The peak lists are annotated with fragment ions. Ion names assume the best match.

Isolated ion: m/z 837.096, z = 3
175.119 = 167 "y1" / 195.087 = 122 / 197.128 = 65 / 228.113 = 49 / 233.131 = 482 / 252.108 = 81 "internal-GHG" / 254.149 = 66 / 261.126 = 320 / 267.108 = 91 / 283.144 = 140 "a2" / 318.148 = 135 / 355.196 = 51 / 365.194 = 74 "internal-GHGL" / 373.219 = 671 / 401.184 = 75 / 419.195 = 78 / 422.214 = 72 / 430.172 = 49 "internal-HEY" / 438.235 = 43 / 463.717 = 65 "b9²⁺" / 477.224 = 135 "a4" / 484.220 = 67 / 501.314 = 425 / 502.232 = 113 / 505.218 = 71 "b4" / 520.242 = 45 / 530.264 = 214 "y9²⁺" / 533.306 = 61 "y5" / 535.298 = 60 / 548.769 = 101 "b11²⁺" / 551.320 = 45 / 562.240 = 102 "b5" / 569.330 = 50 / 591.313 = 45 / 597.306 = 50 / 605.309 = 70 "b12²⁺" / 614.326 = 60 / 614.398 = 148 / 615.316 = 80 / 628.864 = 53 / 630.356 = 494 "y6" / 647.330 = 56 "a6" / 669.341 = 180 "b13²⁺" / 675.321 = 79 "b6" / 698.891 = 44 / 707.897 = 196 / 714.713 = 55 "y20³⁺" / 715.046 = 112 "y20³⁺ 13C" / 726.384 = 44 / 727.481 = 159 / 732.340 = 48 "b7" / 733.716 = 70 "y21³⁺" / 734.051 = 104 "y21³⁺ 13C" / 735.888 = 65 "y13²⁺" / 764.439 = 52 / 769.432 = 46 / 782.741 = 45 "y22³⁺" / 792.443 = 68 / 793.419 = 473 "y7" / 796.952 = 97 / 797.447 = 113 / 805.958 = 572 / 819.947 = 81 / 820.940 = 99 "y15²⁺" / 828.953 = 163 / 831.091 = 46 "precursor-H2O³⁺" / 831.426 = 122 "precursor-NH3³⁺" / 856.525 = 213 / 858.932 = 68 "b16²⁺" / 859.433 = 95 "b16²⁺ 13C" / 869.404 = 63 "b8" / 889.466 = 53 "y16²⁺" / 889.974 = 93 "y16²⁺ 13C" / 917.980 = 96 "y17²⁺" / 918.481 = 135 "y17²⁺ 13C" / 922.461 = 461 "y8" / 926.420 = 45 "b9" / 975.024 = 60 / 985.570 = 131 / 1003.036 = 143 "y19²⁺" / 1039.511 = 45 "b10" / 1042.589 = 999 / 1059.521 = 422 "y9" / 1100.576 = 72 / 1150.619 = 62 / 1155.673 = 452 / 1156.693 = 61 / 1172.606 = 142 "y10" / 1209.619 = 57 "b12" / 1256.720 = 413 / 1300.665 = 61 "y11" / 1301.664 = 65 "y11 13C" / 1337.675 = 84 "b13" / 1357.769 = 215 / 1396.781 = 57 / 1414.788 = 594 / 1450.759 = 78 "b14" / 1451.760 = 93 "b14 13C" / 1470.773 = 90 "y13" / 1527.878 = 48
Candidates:
#1 YFGHGLGHGIGLQIHEYPSLSAR (prob. 99%)
Elemental formula: C115H169N33O31; Theoretical neutral mass: 2508.2662 Da; Explained intensity: 40%; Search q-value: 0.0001; Organism: Coprothermobacter proteolyticus; Measured neutral mass: 2508.266 Da
Likely co-fragmented peptide: M[+15.9949]LGTTLGEELIKPTR, 2+, precursor 837.96. Ions: b2 261.126, b3 318.148, y3 373.219, b4 419.195, y4 501.314, b5 520.242, y5 614.398, y6 727.481, y7 856.525, y8 985.570, y9 1042.589, y10 1155.673, y11 1256.720, y12 1357.769, y13 1414.788, y14 1527.878

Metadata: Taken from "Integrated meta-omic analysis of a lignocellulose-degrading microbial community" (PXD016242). The sample: organism: SEM1b microbial consortium (Ruminiclostridium thermocellum, Coprothermobacter proteolyticus, Methanothermobacter thermautotrophicus and others); material: cells from culture; medium: spruce cellulose medium; time: 13 h. Enzyme: trypsin. Measured on Q Exactive (HCD).